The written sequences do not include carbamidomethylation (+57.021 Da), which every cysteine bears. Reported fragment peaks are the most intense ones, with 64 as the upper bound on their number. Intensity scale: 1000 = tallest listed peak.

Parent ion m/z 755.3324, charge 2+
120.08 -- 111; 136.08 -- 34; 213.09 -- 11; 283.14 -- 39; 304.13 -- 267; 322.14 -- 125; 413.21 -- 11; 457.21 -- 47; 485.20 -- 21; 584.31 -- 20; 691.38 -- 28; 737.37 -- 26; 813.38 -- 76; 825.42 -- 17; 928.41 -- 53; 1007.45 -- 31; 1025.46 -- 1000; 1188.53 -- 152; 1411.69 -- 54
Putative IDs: {"SSFYPDGGDQETAK[Label:13C(6)15N(2)]": "90%"}
Elemental formula: C58[13C]6H92N14[15N]2O26
Theoretical neutral mass: 1508.6511 Da
Precursor mass error: -0.5 ppm
Intensity explained: 92%
Organism: Homo sapiens
Order not shown by the fragments: S1-F3, G7-D9, Q10-K14
Marked peaks: 120.08 immonium F; 136.08 immonium Y; 213.09 int(PD); 304.13 b3-H2O; 322.14 b3; 457.21 a4; 485.20 b4; 584.31 y5; 813.38 y8; 928.41 y9; 1007.45 y10-H2O; 1025.46 y10; 1188.53 y11

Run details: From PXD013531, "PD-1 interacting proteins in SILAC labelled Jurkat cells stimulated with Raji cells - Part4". Sample species: Homo sapiens. Sample conditions: strain: Jurkat T cells with heavy-labelled Raji B cells; material: PD-1-OST affinity-purified complexes from cell lysate; extract: Strep-Tactin affinity purification. Enzymatic digestion was performed using trypsin. Instrument: Orbitrap Fusion Lumos. Note that fragments of known charge are reported as if singly charged.